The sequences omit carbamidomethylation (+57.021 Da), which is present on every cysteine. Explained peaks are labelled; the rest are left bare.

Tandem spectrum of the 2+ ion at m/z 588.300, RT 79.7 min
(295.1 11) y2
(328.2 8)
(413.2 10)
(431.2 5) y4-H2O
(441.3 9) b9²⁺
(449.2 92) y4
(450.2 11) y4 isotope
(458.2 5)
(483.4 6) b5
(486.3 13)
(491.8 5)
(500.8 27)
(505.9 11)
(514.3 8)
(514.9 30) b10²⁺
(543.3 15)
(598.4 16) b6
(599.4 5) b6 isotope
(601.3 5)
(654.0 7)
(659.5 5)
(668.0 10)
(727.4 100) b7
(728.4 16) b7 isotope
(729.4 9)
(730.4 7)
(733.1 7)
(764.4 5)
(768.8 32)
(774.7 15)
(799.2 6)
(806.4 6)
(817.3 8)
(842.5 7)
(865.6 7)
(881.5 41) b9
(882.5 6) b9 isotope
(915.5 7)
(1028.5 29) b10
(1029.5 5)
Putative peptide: AGIKIDEPGFE [99%]
Modified residues: none; Formula: C53H82N12O18; Monoisotopic mass: 1174.5870 Da; Bond coverage: 5 of 10; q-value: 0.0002; Precursor neutral mass: 1174.585 Da; Order not fixed by the main ion series: A1-I5, P8-G9

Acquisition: Sample origin: Schizosaccharomyces pombe OY26. The proteins had been digested by Glu-C. The fragmentation method was CID, and the measurements were made on LTQ Orbitrap Elite. Fragment masses are of low resolution, good to about 0.5 m/z.